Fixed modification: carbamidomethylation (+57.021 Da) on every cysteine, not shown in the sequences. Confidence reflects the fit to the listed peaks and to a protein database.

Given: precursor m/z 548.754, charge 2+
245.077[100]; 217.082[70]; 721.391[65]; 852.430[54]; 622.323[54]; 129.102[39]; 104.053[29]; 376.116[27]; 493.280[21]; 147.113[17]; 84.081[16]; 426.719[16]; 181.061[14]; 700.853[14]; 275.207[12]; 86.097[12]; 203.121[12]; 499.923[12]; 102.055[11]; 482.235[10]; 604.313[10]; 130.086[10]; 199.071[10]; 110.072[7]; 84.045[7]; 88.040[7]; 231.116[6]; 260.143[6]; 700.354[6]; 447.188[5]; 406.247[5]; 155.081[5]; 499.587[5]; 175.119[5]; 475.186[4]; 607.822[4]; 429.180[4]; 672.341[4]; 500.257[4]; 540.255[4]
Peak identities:
147.11,y1 +K
275.21,y2 +K
406.25,y3 +M
493.28,y4 +S
622.32,y5 +E
721.39,y6 +V
852.43,y7 +M
426.72,y7++
245.08,b2 +DE
376.12,b3 +M
475.19,b4 +V
129.10,y1-H2O
130.09,y1-NH3
604.31,y5-H2O
482.24,y8-H2O++
88.04,a1
217.08,a2
447.19,a4
203.12,int(MV-CO)
231.12,int(MV)
260.14,int(MK)
84.05,imm E-H2O
84.08,imm K-NH3
102.06,imm E
104.05,imm M
Candidate: DEMVESMKK
Confidence in the match: firm, 99%
Other possibilities: none in contention
Modifications: none
Chemical formula: C44H77N11O17S2
Cleavages seen: 7 of 8
Source protein: 14-3-3 protein epsilon (YWHAE, P62258)
Organism: Homo sapiens
Neutral mass: 1095.493 Da

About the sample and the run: Source species: Homo sapiens. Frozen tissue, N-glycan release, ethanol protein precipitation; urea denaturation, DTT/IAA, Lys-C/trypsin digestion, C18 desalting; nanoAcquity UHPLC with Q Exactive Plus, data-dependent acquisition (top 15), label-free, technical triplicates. The sample: material: lung tissue; clinical group: lung adenocarcinoma tumor; method: nanoLC-MS/MS, Q Exactive Plus, data-dependent, label-free. Peptides were fragmented with HCD.